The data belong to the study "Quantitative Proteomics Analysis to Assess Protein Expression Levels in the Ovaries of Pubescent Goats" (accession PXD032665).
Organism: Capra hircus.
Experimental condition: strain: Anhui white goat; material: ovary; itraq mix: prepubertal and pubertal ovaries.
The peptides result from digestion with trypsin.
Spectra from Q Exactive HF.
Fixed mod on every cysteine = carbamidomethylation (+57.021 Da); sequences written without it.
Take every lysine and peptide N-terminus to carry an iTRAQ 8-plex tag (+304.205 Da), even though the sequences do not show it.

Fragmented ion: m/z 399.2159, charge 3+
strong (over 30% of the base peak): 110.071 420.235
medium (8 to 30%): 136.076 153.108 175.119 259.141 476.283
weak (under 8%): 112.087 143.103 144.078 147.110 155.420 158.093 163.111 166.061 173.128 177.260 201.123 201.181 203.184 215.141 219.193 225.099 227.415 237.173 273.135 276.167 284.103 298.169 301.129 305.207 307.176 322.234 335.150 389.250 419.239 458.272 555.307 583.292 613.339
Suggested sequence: DYHSLTR, probability 0.99
Mods: only the fixed ones
Elemental formula: C45[13C]7H82N15[15N]O16
Error: -3.4 ppm
Share of listed intensity explained: 83%
Backbone bonds with an ion: 6 of 6
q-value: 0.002
Precursor neutral mass: 1194.626 Da
Assigned peaks: {"110.071": "immonium H", "420.235": "b1+", "476.283": "y4+", "136.076": "immonium Y", "175.119": "y1+", "259.141": "y2-NH3+", "158.093": "y1-NH3+", "173.128": "int. SL-CO", "555.307": "a2+", "389.250": "y3+", "583.292": "b2+", "301.129": "int. YH", "307.176": "y5++", "298.169": "y5-H2O++", "112.087": "immonium R-NH3", "225.099": "int. HS", "273.135": "int. YH-CO", "613.339": "y5+", "276.167": "y2+", "458.272": "y4-H2O+", "201.123": "int. SL", "215.141": "int. LT"}